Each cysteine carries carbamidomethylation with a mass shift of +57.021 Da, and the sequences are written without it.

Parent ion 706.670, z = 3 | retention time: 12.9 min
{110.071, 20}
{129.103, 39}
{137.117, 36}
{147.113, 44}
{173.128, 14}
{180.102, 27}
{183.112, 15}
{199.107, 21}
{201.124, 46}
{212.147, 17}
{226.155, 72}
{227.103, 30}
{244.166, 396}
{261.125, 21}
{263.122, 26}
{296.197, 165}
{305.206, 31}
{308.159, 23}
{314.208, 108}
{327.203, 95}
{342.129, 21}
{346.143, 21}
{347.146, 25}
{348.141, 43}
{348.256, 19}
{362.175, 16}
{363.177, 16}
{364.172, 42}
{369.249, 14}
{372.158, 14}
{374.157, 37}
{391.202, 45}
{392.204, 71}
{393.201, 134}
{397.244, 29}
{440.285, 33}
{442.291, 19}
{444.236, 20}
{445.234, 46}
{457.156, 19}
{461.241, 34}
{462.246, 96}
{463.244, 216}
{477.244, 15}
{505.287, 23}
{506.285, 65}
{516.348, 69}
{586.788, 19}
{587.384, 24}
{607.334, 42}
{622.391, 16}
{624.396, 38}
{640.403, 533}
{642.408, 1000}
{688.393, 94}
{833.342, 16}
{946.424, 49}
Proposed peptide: LPEHPEGGEPEDDEAPAK[+8.0142]GK[+8.0142] (prob. 0.80)
Precursor neutral mass: 2116.988 Da
Explained peaks: 110.07 is H immonium; 137.12 is y1-H2O; 212.15 is y2; 348.26 is y3; 477.24 is b4; 516.35 is y5; 586.79 is y11^2; 587.38 is y6; 946.42 is b9

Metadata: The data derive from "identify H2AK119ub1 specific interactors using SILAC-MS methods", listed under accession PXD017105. In terms of species, the sample is from Homo sapiens. Sample conditions: strain: HEK293T; material: nuclear extract pull-down; extract: mononucleosome pull-down, in-gel digest; bait: H2AK119ub1 mononucleosome and unmodified H2A mononucleosome mixed. Proteins were cut into peptides with trypsin. Acquisition: HCD on Q Exactive.